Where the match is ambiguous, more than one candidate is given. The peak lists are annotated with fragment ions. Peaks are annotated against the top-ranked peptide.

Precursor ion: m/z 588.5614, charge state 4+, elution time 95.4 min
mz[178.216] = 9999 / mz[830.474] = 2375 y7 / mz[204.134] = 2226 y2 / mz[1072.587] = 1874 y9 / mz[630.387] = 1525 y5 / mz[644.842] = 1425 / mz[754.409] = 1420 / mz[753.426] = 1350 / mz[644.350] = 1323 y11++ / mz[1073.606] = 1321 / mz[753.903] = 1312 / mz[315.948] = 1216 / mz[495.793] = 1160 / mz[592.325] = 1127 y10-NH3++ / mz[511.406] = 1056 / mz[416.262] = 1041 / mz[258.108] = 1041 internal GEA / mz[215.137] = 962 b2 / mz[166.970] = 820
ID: ITGEAFVQFASQELAEK(gg)ALGK [90%]
Modified residues: a diglycine remnant of ubiquitin on K17 | Chemical formula: C105H167N27O34 | Matched intensity: 36% | Protein: Heterogeneous nuclear ribonucleoprotein F (HNRNPF, P52597) | Residues: 151-171 | Taxon: Homo sapiens | Measured neutral mass: 2350.216 Da | Order not fixed by the main ion series: I1-T2, G3-A10, S11-Q12, E13-L14, A15-E16, K17-L19, G20-K21

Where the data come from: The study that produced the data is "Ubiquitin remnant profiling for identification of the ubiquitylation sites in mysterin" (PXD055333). Organism of origin: Homo sapiens. Conditions of this sample: strain: HEK293T; material: cells; genotype: mysterin RING finger mutant (H4014N) overexpression; extract: K-ε-GG ubiquitin remnant peptide enrichment. For digestion, trypsin was used. Instrument used: Orbitrap Fusion Lumos. Fragmentation used: HCD.